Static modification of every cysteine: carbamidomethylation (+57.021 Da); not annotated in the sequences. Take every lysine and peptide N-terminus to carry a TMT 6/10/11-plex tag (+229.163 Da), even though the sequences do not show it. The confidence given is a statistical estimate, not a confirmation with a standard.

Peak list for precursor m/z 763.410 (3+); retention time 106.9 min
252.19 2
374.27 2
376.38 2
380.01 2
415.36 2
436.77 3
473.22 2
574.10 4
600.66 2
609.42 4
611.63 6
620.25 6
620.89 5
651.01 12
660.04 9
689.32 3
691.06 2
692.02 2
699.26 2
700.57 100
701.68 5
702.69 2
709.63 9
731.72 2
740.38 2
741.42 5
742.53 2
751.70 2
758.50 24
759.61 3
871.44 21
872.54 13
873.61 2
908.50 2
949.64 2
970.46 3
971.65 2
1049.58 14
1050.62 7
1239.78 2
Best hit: MVASASASDPATVLPSTVAQR
Estimated probability: 0.90
Other possibilities: none close
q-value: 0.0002
Precursor neutral mass: 2287.208 Da
Order not fixed by the main ion series: M1-A5, S6-D9, P10-A11, P15-R21
Peaks accounted for:
b11^2 609.42
y12^2 620.25
b12-H2O^2 651.01
b12^2 660.04
b5 689.32
b13-H2O^2 700.57
b13^2 709.63
y7-H2O 740.38
y7-NH3 741.42
y7-NH3 isotope 742.53
y7 758.50
y7 isotope 759.61
y8 871.44
y8 isotope 872.54
y9 970.46
b9 1049.58
b9 isotope 1050.62

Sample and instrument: The sample comes from Paratrimastix pyriformis. Experimental condition: material: cells; tmt channels: differential centrifugation subcellular fractions (LOPIT). Digestion of the proteins employed trypsin. Fragment spectra were generated by CID and measured on Orbitrap Fusion. Expect fragment mass errors of up to 0.5 m/z.